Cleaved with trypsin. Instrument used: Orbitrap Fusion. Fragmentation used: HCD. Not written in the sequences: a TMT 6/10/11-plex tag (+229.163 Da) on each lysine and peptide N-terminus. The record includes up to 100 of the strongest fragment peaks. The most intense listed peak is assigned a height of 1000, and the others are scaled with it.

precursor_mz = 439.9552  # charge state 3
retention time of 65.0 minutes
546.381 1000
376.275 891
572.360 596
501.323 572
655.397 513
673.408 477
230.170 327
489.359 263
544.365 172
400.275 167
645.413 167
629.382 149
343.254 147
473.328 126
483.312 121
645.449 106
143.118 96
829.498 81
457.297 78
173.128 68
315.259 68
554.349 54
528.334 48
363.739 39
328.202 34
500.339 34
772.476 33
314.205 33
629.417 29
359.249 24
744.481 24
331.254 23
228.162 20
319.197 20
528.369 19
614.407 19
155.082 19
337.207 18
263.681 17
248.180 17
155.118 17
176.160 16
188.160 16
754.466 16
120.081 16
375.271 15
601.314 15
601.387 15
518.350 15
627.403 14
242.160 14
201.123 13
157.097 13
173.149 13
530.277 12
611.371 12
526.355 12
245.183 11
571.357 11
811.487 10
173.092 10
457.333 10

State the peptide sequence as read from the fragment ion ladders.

Taking the precursor at m/z 439.9552 with its charge of 3+, we get a neutral mass of 1316.844 Da.

The y series goes from the C-terminus, and its starting value is water plus a proton (19.018):
y1 376.275: +357.257 = K(+229.16)
y2 489.359: +113.084 = L/I
y3 546.381: +57.022 = G
y4 645.449: +99.068 = V
Interval from the last y ion to the full peptide (MH+): 672.40 = a gap (residues unknown)

b series, reading in from the N-terminus, initial value a proton (1.007):
b1 343.254: +342.247 = L/I with the terminal +229.16
b2 400.275: +57.021 = G
b3 501.323: +101.048 = T
b4 572.360: +71.037 = A
b5 673.408: +101.048 = T
b6 772.476: +99.068 = V
b7 829.498: +57.022 = G
What remains between the final b ion and the whole peptide (MH+, less water)? 470.34 = a gap that fits K(+229.16) + L/I (order open)

Matched to LGTATVGLK, 1316.843 Da calc. The masses do not tell L from I, so that choice is not read from the ladders.

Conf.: confident, 99%
Explained peaks: 546.381 is y3+, 376.275 is y1+, 572.360 is b4+, 501.323 is b3+, 655.397 is b5-H2O+, 673.408 is b5+, 230.170 is cleaved tag, 489.359 is y2+, 544.365 is a4+, 400.275 is b2+, 645.413 is a5+, 343.254 is b1+, 473.328 is a3+, 483.312 is b3-H2O+, 645.449 is y4+, 829.498 is b7+, 173.128 is int(TV-CO), 315.259 is a1+, 554.349 is b4-H2O+, 772.476 is b6+, 359.249 is y1-NH3+, 744.481 is a6+, 528.369 is y3-H2O+, 155.082 is int(TA-H2O), 754.466 is b6-H2O+, 201.123 is int(TV), 157.097 is int(VG), 245.183 is y2++, 811.487 is b7-H2O+, 173.092 is int(TA)